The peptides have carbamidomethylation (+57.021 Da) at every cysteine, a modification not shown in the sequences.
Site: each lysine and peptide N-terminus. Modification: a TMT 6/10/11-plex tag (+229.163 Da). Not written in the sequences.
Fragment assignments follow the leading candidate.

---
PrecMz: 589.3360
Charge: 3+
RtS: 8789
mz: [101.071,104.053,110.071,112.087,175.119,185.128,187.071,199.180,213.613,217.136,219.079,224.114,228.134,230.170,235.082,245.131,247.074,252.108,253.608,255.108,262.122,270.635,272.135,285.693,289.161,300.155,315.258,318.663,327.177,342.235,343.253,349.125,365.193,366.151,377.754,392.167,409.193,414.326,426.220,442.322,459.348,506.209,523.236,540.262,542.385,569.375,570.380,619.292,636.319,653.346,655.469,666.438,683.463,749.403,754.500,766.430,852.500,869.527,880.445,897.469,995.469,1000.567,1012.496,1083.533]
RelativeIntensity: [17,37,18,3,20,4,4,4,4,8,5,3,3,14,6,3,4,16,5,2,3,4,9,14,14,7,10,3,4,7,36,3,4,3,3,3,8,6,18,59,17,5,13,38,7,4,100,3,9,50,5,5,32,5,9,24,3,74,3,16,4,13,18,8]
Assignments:
| m/z | ion |
|---|---|
| 175.119 | y1 +R |
| 289.161 | y2 +N |
| 426.220 | y3 +H |
| 213.613 | y3++ |
| 540.262 | y4 +N |
| 270.635 | y4++ |
| 653.346 | y5 +L |
| 327.177 | y5++ |
| 766.430 | y6 +L |
| 897.469 | y7 +M |
| 1012.496 | y8 +D |
| 1083.533 | y9 +A |
| 343.253 | b1 +L |
| 442.322 | b2 +V |
| 570.380 | b3 +Q |
| 683.463 | b4 +L |
| 754.500 | b5 +A |
| 869.527 | b6 +D |
| 1000.567 | b7 +M |
| 272.135 | y2-NH3 |
| 409.193 | y3-NH3 |
| 523.236 | y4-NH3 |
| 262.122 | y4-NH3++ |
| 636.319 | y5-NH3 |
| 318.663 | y5-NH3++ |
| 749.403 | y6-NH3 |
| 880.445 | y7-NH3 |
| 995.469 | y8-NH3 |
| 666.438 | b4-NH3 |
| 852.500 | b6-NH3 |
| 315.258 | a1 |
| 414.326 | a2 |
| 542.385 | a3 |
| 655.469 | a4 |
| 185.128 | internal LA |
| 187.071 | internal AD |
| 217.136 | internal ML-CO |
| 219.079 | internal DM-CO |
| 224.114 | internal NH-CO |
| 228.134 | internal VQ |
| 245.131 | internal ML |
| 247.074 | internal DM |
| 252.108 | internal NH |
| 300.155 | internal LAD |
| 365.193 | internal LNH |
| 366.151 | internal NHN |
| 101.071 | Q immonium |
| 104.053 | M immonium |
| 110.071 | H immonium |
| 112.087 | R-NH3 immonium |
| 230.170 | tag ion |
Possible peptides:
1. LVQLADMLLNHNR (confidence 99%)
Mods: only the fixed ones | Molecular formula: C74[13C]4H133N22[15N]O21S | Calculated mass: 1764.9872 Da | Share of listed intensity explained: 91% | Source protein: Myb-binding protein 1A (Mybbp1a, Q7TPV4) | Measured neutral mass: 1764.986 Da

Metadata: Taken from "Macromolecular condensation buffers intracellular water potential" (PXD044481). Taxon: Mus musculus. Sample conditions: material: primary lung fibroblasts; tmt channels: control, hypoosmotic, hyperosmotic, low temperature, high temperature (duplicates) mixed in one run. Protease: trypsin. Setup: Q Exactive, HCD.